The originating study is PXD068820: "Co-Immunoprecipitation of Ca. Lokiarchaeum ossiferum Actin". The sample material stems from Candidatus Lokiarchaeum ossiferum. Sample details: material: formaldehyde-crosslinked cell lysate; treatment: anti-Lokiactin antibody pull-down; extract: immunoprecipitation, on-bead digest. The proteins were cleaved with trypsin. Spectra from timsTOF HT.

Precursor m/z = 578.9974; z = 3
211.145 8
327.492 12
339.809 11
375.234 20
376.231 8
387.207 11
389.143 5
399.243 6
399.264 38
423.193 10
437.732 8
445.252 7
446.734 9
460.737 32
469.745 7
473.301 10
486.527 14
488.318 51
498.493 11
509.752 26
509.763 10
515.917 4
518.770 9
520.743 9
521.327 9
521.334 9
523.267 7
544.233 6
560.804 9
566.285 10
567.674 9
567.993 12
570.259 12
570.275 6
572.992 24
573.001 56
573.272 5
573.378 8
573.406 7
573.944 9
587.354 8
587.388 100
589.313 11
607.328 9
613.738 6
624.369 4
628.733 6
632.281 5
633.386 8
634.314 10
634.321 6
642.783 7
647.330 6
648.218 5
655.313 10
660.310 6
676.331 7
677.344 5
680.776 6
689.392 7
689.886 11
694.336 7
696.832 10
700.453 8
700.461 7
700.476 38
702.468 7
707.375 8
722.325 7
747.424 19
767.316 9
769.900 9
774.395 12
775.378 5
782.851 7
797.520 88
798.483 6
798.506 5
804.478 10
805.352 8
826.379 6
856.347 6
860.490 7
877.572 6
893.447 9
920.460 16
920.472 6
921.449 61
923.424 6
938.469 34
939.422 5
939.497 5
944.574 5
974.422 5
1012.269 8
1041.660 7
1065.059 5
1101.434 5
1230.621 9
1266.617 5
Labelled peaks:
375.23 → y3
488.32 → y4
587.39 → y5
700.48 → y6
797.52 → y7
399.26 → y7^2
944.57 → y8
1041.66 → y9
521.33 → y9^2
747.42 → y13^2
607.33 → b5
938.47 → b8
469.75 → b8^2
624.37 → y11-18^2
589.31 → b5-18
676.33 → b6-18
387.21 → b7-18^2
920.46 → b8-18
921.45 → b8-17
460.74 → b8-18^2
509.75 → b9-17^2
566.29 → b10-17^2
573.00 → precursor-18^3
211.15 → int PI
Peptide: QLVEHSPFPIVLLSR
Reliability: 0.99
Modifications: none | Elemental formula: C81H131N21O21 | Precursor mass error: -7.2 ppm | Explained intensity: 53% | From protein: histidine kinase (NEF87_004821, A0ABY6HYC7) | Position in protein: 736-750